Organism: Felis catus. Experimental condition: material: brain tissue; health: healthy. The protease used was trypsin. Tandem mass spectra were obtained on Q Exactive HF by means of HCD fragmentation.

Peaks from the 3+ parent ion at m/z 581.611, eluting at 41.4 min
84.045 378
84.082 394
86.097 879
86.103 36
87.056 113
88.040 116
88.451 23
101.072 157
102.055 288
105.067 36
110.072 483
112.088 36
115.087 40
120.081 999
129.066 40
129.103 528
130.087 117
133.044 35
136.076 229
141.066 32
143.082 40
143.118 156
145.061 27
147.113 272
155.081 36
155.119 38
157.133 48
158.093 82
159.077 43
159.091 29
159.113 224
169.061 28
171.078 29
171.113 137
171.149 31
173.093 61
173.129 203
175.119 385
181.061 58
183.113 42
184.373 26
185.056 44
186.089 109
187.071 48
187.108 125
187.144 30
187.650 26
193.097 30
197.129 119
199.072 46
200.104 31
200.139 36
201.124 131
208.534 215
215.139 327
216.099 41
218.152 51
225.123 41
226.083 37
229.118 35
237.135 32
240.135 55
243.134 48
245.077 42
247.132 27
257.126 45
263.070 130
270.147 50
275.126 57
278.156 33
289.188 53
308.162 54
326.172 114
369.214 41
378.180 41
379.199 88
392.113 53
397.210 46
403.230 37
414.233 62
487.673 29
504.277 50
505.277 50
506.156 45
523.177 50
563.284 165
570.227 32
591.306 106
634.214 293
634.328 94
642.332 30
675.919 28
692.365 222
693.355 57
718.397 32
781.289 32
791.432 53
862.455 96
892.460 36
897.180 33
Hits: no confident match
Measured neutral mass: 1741.811 Da